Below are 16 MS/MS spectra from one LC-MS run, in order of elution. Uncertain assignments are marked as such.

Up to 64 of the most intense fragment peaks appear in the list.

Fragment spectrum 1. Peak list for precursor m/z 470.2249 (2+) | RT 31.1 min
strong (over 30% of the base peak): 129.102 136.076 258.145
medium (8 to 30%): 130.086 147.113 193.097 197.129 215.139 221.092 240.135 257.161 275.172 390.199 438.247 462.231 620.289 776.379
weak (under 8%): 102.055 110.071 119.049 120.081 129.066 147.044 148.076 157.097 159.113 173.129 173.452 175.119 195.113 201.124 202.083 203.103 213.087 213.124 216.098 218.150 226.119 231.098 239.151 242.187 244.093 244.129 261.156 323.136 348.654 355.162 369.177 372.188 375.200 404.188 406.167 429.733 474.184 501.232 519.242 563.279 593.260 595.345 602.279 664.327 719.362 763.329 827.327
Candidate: YGVTEN(deam)QK (confident)
Precursor mass error: +0.8 ppm; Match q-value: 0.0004; Observed mass: 938.435 Da; Order not fixed by the main ion series: none
Interpreted peaks:
| m/z | ion |
|---|---|
| 102.055 | immonium E |
| 129.102 | y1-H2O+ |
| 130.086 | y1-NH3+ |
| 136.076 | immonium Y |
| 147.113 | y1+ |
| 157.097 | int. GV |
| 173.129 | int. VT-CO |
| 193.097 | a2+ |
| 201.124 | int. VT |
| 203.103 | int. TE-CO |
| 213.087 | int. TE-H2O |
| 216.098 | int. N(deam)Q-CO |
| 221.092 | b2+ |
| 231.098 | int. TE |
| 244.093 | int. N(deam)Q |
| 257.161 | y2-H2O+ |
| 258.145 | y2-NH3+ |
| 275.172 | y2+ |
| 372.188 | y3-H2O+ |
| 390.199 | y3+ |
| 474.184 | int. TEN(deam)Q |
| 501.232 | y4-H2O+ |
| 519.242 | y4+ |
| 602.279 | y5-H2O+ |
| 620.289 | y5+ |
| 719.362 | y6+ |
| 776.379 | y7+ |

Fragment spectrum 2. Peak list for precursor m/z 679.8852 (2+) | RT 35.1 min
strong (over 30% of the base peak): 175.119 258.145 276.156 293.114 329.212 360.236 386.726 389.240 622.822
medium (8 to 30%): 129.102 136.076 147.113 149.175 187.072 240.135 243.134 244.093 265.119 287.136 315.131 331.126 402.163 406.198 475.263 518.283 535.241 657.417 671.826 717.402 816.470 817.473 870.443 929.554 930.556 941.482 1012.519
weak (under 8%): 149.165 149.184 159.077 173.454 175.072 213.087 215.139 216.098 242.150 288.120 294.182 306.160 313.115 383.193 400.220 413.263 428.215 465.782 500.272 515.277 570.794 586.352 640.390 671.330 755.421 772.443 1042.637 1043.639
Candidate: GEGAILVNKDGKR as its M+2 isotope (confident)
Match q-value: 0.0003; Observed mass: 1357.756 Da (M+2 peak); Order not fixed by the main ion series: G1-E2, N8-K9, G11-K12
Interpreted peaks:
| m/z | ion |
|---|---|
| 159.077 | a2+ |
| 175.119 | y1+ |
| 187.072 | b2+ |
| 216.098 | a3+ |
| 242.150 | int. GAI |
| 244.093 | b3+ |
| 287.136 | a4+ |
| 315.131 | b4+ |
| 360.236 | y3+ |
| 400.220 | a5+ |
| 428.215 | b5+ |
| 475.263 | y4+ |
| 717.402 | y6+ |
| 816.470 | y7+ |
| 817.473 | y7+ isotope |
| 929.554 | y8+ |
| 930.556 | y8+ isotope |
| 1042.637 | y9+ |
| 1043.639 | y9+ isotope |

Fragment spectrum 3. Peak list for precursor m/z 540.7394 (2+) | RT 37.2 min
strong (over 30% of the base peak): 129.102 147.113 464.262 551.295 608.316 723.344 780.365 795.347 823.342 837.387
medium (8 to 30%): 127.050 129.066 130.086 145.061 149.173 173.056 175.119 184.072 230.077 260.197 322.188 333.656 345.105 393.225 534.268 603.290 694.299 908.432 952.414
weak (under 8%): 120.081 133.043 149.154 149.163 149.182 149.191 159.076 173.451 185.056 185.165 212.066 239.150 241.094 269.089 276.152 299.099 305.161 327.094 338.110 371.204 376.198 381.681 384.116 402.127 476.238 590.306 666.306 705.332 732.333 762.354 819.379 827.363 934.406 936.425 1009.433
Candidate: AGN(deam)GGDGSAAFR (confident)
Precursor mass error: +1.0 ppm; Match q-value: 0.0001; Observed mass: 1079.464 Da; Order not fixed by the main ion series: none
Interpreted peaks:
| m/z | ion |
|---|---|
| 120.081 | immonium F |
| 127.050 | int. GS-H2O |
| 129.066 | b2+ |
| 145.061 | int. GS |
| 159.076 | int. SA |
| 173.056 | int. GN(deam) |
| 175.119 | y1+ |
| 230.077 | int. GN(deam)G |
| 305.161 | y2-NH3+ |
| 322.188 | y2+ |
| 345.105 | int. N(deam)GGD |
| 376.198 | y3-NH3+ |
| 381.681 | y8-H2O++ |
| 393.225 | y3+ |
| 464.262 | y4+ |
| 534.268 | y5-NH3+ |
| 551.295 | y5+ |
| 590.306 | y6-H2O+ |
| 608.316 | y6+ |
| 705.332 | y7-H2O+ |
| 723.344 | y7+ |
| 762.354 | y8-H2O+ |
| 780.365 | y8+ |
| 819.379 | y9-H2O+ |
| 837.387 | y9+ |
| 934.406 | y10-H2O+ |
| 952.414 | y10+ |
| 1009.433 | y11+ |

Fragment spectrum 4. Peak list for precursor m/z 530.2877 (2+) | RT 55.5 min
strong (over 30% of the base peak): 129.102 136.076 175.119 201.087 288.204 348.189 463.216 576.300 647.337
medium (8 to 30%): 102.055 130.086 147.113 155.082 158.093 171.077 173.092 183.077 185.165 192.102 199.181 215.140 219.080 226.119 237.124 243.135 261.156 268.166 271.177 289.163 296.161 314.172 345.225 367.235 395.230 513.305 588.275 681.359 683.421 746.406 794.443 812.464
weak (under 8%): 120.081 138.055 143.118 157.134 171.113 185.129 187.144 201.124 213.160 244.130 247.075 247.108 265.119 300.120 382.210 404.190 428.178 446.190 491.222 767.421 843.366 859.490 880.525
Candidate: EAIVALN(deam)SNK (confident)
Precursor mass error: +0.1 ppm; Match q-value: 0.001; Observed mass: 1058.561 Da; Order not fixed by the main ion series: E1-A2
Interpreted peaks:
| m/z | ion |
|---|---|
| 102.055 | a1+ |
| 129.102 | y1-H2O+ |
| 130.086 | y1-NH3+ |
| 147.113 | y1+ |
| 173.092 | a2+ |
| 183.077 | b2-H2O+ |
| 201.087 | b2+ |
| 244.130 | y2-NH3+ |
| 261.156 | y2+ |
| 296.161 | b3-H2O+ |
| 314.172 | b3+ |
| 348.189 | y3+ |
| 395.230 | b4-H2O+ |
| 446.190 | y4-NH3+ |
| 463.216 | y4+ |
| 576.300 | y5+ |
| 647.337 | y6+ |
| 746.406 | y7+ |
| 859.490 | y8+ |

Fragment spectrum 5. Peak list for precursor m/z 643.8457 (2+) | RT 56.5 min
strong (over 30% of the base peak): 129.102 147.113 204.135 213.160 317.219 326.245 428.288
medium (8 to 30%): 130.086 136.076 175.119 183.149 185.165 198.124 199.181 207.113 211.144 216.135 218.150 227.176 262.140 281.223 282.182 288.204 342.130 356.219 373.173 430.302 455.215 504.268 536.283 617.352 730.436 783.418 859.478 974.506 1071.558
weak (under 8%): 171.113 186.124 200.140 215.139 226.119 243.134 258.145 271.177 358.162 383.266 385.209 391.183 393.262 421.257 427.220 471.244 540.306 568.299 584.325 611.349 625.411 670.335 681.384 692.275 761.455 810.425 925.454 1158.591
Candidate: KSPN(deam)EILLEDK (confident)
Precursor mass error: +0.2 ppm; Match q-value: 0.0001; Observed mass: 1285.677 Da; Order not fixed by the main ion series: none
Interpreted peaks:
| m/z | ion |
|---|---|
| 129.102 | y1-H2O+ |
| 130.086 | y1-NH3+ |
| 147.113 | y1+ |
| 198.124 | b2-H2O+ |
| 216.135 | b2+ |
| 262.140 | y2+ |
| 342.130 | int. PN(deam)E |
| 356.219 | int. EIL |
| 358.162 | int. N(deam)EI |
| 373.173 | y3-H2O+ |
| 391.183 | y3+ |
| 455.215 | int. PN(deam)EI |
| 471.244 | int. N(deam)EIL |
| 504.268 | y4+ |
| 536.283 | y9++ |
| 568.299 | int. PN(deam)EIL |
| 617.352 | y5+ |
| 681.384 | int. PN(deam)EILL |
| 730.436 | y6+ |
| 859.478 | y7+ |
| 974.506 | y8+ |
| 1071.558 | y9+ |
| 1158.591 | y10+ |

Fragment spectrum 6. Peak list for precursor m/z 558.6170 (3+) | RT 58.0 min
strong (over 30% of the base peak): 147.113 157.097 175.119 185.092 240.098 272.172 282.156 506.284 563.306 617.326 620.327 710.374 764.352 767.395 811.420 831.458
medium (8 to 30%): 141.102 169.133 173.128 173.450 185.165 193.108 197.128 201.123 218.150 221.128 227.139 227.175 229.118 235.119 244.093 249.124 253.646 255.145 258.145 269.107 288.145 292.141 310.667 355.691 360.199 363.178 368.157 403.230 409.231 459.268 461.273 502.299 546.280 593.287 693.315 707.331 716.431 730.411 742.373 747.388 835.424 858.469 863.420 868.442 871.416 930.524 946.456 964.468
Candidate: APH(cam)MVGGGVTFGPHPR (likely) / (cam)-APHMVGGGVTFGPHPR (unlikely)
Same sequence; the site is what is uncertain.
Observed mass: 1672.829 Da
Interpreted peaks, assuming the first:
| m/z | ion |
|---|---|
| 141.102 | a2+ |
| 157.097 | int. VG |
| 173.128 | int. VT-CO |
| 175.119 | y1+ |
| 201.123 | int. VT |
| 221.128 | int. TF-CO |
| 235.119 | int. PH |
| 249.124 | int. TF |
| 253.646 | y4++ |
| 255.145 | y2-NH3+ |
| 258.145 | int. GVT |
| 272.172 | y2+ |
| 282.156 | y5++ |
| 288.145 | b5-H2O++ |
| 292.141 | int. PH(cam) |
| 355.691 | y6++ |
| 363.178 | b3+ |
| 409.231 | y3+ |
| 506.284 | y4+ |
| 546.280 | y5-NH3+ |
| 563.306 | y5+ |
| 593.287 | b5+ |
| 707.331 | b7+ |
| 710.374 | y6+ |
| 764.352 | b8+ |
| 811.420 | y7+ |
| 835.424 | a9+ |
| 863.420 | b9+ |
| 946.456 | b10-H2O+ |
| 964.468 | b10+ |

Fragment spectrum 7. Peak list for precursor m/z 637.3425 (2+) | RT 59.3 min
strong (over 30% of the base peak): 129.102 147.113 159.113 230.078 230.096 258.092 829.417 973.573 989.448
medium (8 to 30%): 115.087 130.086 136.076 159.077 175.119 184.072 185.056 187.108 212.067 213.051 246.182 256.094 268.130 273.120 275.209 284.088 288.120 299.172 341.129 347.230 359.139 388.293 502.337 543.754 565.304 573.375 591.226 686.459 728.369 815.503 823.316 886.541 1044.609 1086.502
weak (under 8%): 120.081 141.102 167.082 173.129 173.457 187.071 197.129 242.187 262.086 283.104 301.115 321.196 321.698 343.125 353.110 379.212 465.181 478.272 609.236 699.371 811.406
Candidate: NN(deam)ASAEIANLKK (likely) / N(deam)NASAEIANLKK (unlikely)
Same sequence; the site is what is uncertain.
Observed mass: 1272.670 Da
Interpreted peaks, assuming the first:
| m/z | ion |
|---|---|
| 129.102 | y1-H2O+ |
| 130.086 | y1-NH3+ |
| 147.113 | y1+ |
| 212.067 | b2-H2O+ |
| 213.051 | b2-NH3+ |
| 230.078 | b2+ |
| 273.120 | a3+ |
| 275.209 | y2+ |
| 283.104 | b3-H2O+ |
| 284.088 | b3-NH3+ |
| 288.120 | int. SAE |
| 299.172 | int. IAN |
| 301.115 | b3+ |
| 388.293 | y3+ |
| 502.337 | y4+ |
| 573.375 | y5+ |
| 686.459 | y6+ |
| 815.503 | y7+ |
| 886.541 | y8+ |
| 973.573 | y9+ |
| 1044.609 | y10+ |

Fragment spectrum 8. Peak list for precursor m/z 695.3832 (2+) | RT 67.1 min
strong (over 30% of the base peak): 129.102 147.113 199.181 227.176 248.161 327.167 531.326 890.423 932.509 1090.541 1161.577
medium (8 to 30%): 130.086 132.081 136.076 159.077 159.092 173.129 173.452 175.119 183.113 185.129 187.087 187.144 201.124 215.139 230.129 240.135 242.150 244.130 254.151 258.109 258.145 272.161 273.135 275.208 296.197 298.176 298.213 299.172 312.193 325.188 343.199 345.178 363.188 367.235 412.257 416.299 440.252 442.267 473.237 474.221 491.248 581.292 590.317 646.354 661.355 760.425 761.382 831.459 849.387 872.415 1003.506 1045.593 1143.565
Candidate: SGVTLTAVAVQN(deam)TK (confident)
Precursor mass error: +0.5 ppm; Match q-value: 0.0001; Observed mass: 1388.752 Da; Order not fixed by the main ion series: S1-V3
Interpreted peaks:
| m/z | ion |
|---|---|
| 129.102 | y1-H2O+ |
| 130.086 | y1-NH3+ |
| 147.113 | y1+ |
| 240.135 | int. GVT-H2O |
| 242.150 | int. AVA |
| 244.130 | b3+ |
| 248.161 | y2+ |
| 254.151 | int. TAV-H2O |
| 258.145 | int. GVT |
| 272.161 | int. TAV |
| 299.172 | int. AVQ |
| 327.167 | b4-H2O+ |
| 343.199 | int. TAVA |
| 345.178 | b4+ |
| 363.188 | y3+ |
| 440.252 | b5-H2O+ |
| 473.237 | y4-H2O+ |
| 474.221 | y4-NH3+ |
| 491.248 | y4+ |
| 590.317 | y5+ |
| 661.355 | y6+ |
| 760.425 | y7+ |
| 831.459 | y8+ |
| 932.509 | y9+ |
| 1045.593 | y10+ |

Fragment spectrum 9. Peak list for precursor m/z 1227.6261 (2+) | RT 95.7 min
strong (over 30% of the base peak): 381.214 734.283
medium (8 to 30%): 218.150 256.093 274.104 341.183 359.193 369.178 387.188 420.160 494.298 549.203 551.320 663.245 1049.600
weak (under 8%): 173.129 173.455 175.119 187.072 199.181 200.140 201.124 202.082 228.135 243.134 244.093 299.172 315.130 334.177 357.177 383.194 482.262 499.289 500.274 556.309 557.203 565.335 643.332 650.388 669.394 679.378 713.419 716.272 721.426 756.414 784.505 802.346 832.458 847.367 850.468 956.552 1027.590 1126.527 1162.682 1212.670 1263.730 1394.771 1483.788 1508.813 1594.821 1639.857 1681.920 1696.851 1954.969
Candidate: ADSIINSNMNMTLGK(me)EAVGIYAK (probable)
Precursor mass error: +3.3 ppm; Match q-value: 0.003; Observed mass: 2453.238 Da; Order not fixed by the main ion series: A1-D2, N6-N8, G14-K15, A22-K23
Interpreted peaks:
| m/z | ion |
|---|---|
| 187.072 | b2+ |
| 200.140 | y2-H2O+ |
| 201.124 | y2-NH3+ |
| 202.082 | int. NS |
| 218.150 | y2+ |
| 228.135 | int. IN |
| 256.093 | b3-H2O+ |
| 274.104 | b3+ |
| 334.177 | int. GIY |
| 357.177 | int. EAVG |
| 359.193 | a4+ |
| 369.178 | b4-H2O+ |
| 381.214 | y3+ |
| 387.188 | b4+ |
| 482.262 | b5-H2O+ |
| 494.298 | y4+ |
| 500.274 | b5+ |
| 551.320 | y5+ |
| 650.388 | y6+ |
| 721.426 | y7+ |
| 832.458 | y8-H2O+ |
| 850.468 | y8+ |
| 1049.600 | y10+ |
| 1162.682 | y11+ |
| 1263.730 | y12+ |
| 1394.771 | y13+ |
| 1508.813 | y14+ |
| 1639.857 | y15+ |
| 1954.969 | y18+ |

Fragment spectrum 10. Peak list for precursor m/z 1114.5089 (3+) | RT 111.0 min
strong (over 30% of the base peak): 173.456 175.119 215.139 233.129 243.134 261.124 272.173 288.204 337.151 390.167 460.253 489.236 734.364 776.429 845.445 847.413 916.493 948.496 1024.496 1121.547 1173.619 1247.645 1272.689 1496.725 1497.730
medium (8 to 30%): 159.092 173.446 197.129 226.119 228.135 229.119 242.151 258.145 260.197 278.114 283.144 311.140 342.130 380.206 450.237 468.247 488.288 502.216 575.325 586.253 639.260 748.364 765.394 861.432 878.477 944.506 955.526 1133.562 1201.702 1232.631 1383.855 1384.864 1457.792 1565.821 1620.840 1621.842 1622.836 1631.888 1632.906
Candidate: EPQLPPPPVYNLVLGADC(cam)NEDC(cam)N(deam)SSNSTPR (unlikely) / EPQLPPPPVYNLVLGADC(cam)N(deam)EDC(cam)NSSNSTPR (unlikely) / EPQLPPPPVYNLVLGADC(cam)NEDC(cam)NSSNSTPR as its M+1 isotope (unlikely)
Observed mass: 3340.505 Da
Interpreted peaks, assuming the first:
| m/z | ion |
|---|---|
| 175.119 | y1+ |
| 272.173 | y2+ |
| 337.151 | b3-H2O+ |
| 450.237 | b4-H2O+ |
| 460.253 | y4+ |
| 468.247 | b4+ |
| 748.364 | y7+ |
| 955.526 | b9+ |
| 1232.631 | b11+ |

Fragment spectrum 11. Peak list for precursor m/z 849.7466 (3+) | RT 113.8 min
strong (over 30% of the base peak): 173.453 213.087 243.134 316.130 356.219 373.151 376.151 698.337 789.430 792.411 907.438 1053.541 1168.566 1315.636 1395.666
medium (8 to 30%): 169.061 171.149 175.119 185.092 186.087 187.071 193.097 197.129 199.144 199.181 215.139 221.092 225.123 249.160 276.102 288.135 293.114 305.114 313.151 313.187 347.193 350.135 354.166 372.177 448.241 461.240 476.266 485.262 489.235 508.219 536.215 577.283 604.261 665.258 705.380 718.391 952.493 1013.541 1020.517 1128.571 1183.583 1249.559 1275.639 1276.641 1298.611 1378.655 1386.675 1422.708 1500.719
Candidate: EGFGYELELIPDYLN(deam)SKETAEK as its M+1 isotope (probable)
Observed mass: 2546.218 Da (M+1 peak); Order not fixed by the main ion series: E1-G2, F3-I10, A20-K22
Interpreted peaks:
| m/z | ion |
|---|---|
| 169.061 | b2-H2O+ |
| 187.071 | b2+ |
| 316.130 | b3-H2O+ |
| 347.193 | y3+ |
| 350.135 | int. GYE |
| 354.166 | int. ELE-H2O |
| 356.219 | int. LEL |
| 372.177 | int. ELE |
| 373.151 | b4-H2O+ |
| 376.151 | int. PDY |
| 448.241 | y4+ |
| 485.262 | int. ELEL |
| 489.235 | int. IPDY |
| 536.215 | b5-H2O+ |
| 577.283 | y5+ |
| 604.261 | int. PDYLN(deam) |
| 665.258 | b6-H2O+ |
| 698.337 | y12++ |
| 705.380 | y6+ |
| 792.411 | y7+ |
| 907.438 | y8+ |
| 1020.517 | y9+ |
| 1183.583 | y10+ |
| 1298.611 | y11+ |
| 1395.666 | y12+ |

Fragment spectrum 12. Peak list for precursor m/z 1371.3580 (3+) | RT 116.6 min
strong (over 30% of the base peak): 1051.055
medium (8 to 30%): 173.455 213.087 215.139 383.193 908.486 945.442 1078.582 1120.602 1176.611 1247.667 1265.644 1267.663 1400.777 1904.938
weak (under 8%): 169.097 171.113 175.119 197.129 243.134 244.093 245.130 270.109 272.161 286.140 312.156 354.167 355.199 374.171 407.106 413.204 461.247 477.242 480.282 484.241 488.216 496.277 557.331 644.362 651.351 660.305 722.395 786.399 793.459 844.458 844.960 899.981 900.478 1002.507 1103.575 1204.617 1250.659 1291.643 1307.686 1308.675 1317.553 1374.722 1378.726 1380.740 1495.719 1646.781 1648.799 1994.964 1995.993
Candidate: IMELMDAVDSYIPTPERAVDQPFLMPIEDVFTITGR as its M+2 isotope (possible)
Observed mass: 4111.052 Da (M+2 peak)
Interpreted peaks:
| m/z | ion |
|---|---|
| 175.119 | y1+ |
| 245.130 | b2+ |
| 374.171 | b3+ |
| 793.459 | y7+ |
| 908.486 | y8+ |
| 1247.667 | y11+ |
| 1307.686 | y23-H2O++ |
| 1378.726 | y12+ |

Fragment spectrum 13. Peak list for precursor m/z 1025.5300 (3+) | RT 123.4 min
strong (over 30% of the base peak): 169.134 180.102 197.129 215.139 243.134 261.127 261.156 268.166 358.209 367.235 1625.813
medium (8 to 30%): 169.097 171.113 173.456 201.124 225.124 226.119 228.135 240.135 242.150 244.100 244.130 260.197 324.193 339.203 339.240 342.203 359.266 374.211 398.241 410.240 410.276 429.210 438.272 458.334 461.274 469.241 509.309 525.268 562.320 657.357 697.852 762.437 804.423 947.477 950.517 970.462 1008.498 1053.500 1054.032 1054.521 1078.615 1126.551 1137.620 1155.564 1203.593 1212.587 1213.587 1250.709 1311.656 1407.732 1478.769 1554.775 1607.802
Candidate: LM(ox)LSGANVLLFDNPSDHLDLESITSLNK as its M+2 isotope (possible)
Observed mass: 3073.568 Da (M+2 peak)
Interpreted peaks:
| m/z | ion |
|---|---|
| 197.129 | b2-CH4SO+ |
| 244.130 | y2-NH3+ |
| 261.127 | b2+ |
| 261.156 | y2+ |
| 374.211 | b3+ |
| 461.274 | y4+ |
| 562.320 | y5+ |
| 762.437 | y7+ |
| 1554.775 | y14-NH3+ |

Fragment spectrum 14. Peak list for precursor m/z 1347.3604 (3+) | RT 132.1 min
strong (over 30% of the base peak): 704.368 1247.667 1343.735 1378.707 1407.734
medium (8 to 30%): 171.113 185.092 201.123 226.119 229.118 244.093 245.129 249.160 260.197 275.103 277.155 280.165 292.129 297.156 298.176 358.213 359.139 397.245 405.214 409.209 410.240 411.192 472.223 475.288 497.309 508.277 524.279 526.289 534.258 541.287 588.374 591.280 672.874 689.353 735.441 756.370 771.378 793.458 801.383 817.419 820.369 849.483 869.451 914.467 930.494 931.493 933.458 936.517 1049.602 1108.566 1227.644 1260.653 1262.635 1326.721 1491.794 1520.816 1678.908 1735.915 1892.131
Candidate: YLQEGILNPQALMTEPSIVEYQLPGGM(ox)LSNFLSQLK as its M+2 isotope (probable)
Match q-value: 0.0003; Observed mass: 4039.059 Da (M+2 peak); Order not fixed by the main ion series: Y1-L2, L7-N8, P9-A11, L12-Q22, P24-M27, S33-Q34, L35-K36
Interpreted peaks:
| m/z | ion |
|---|---|
| 249.160 | a2+ |
| 260.197 | y2+ |
| 277.155 | b2+ |
| 280.165 | int. PSI-H2O |
| 297.156 | int. PQA |
| 298.176 | int. PSI |
| 359.139 | int. PGGM(ox) |
| 397.245 | int. PSIV |
| 405.214 | b3+ |
| 410.240 | int. PQAL |
| 472.223 | int. PGGM(ox)L |
| 475.288 | y4+ |
| 526.289 | int. PSIVE |
| 534.258 | b4+ |
| 588.374 | y5+ |
| 591.280 | b5+ |
| 689.353 | int. PSIVEY |
| 704.368 | b6+ |
| 735.441 | y6+ |
| 849.483 | y7+ |
| 914.467 | b8-NH3+ |
| 931.493 | b8+ |
| 936.517 | y8+ |
| 1049.602 | y9+ |
| 1227.644 | b11+ |
| 1343.735 | y13-CH4SO+ |
| 1407.734 | y13+ |
| 1520.816 | y14+ |

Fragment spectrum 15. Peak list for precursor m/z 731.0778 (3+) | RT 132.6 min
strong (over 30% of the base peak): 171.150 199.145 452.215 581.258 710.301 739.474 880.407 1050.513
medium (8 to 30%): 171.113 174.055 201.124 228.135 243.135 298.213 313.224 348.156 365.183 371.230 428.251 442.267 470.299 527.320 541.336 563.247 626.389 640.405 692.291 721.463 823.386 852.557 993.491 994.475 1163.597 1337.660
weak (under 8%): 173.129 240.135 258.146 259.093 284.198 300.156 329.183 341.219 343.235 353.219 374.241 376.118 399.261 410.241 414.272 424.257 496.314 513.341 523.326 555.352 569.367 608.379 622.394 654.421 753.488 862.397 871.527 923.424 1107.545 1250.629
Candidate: HAIGVGN(deam)GTDALVIALEALGIGK as its M+1 isotope (possible)
Observed mass: 2190.212 Da (M+1 peak)
Interpreted peaks:
| m/z | ion |
|---|---|
| 374.241 | y4+ |
| 470.299 | y5-NH3+ |
| 541.336 | y6-NH3+ |
| 871.527 | y9+ |
| 923.424 | b10+ |
| 1107.545 | b12+ |

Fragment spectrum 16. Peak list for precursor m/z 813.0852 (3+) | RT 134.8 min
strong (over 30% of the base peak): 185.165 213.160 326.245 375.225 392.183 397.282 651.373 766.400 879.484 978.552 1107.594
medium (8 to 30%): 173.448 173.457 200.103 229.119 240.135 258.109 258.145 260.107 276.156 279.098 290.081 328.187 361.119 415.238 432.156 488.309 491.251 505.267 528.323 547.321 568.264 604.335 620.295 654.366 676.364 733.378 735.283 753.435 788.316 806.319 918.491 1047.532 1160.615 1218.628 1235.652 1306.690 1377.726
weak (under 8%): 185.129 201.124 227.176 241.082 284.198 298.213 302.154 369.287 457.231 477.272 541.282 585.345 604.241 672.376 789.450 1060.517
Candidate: DGFVM(ox)GEGAGILILEELESALTR as its M+1 isotope (likely) / VIIAMGSVC(cam)EAAQEVIDYLVEK (unlikely)
More than one sequence is compatible with the scan.
Observed mass: 2436.234 Da (M+1 peak)
Interpreted peaks, assuming the first:
| m/z | ion |
|---|---|
| 547.321 | y5+ |
| 676.364 | y6+ |
| 789.450 | y7+ |
| 918.491 | y8+ |
| 1047.532 | y9+ |
| 1160.615 | y10+ |
| 1218.628 | prec++ |

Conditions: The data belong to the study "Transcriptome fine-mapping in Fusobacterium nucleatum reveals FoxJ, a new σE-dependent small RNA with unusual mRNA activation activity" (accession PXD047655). Species of origin: Fusobacterium nucleatum subsp. nucleatum ATCC 23726. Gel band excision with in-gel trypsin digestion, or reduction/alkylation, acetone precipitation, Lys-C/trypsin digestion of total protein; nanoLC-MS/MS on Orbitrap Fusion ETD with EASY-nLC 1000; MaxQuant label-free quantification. The proteins had been digested by trypsin. MS/MS on Orbitrap Fusion, fragmentation by HCD.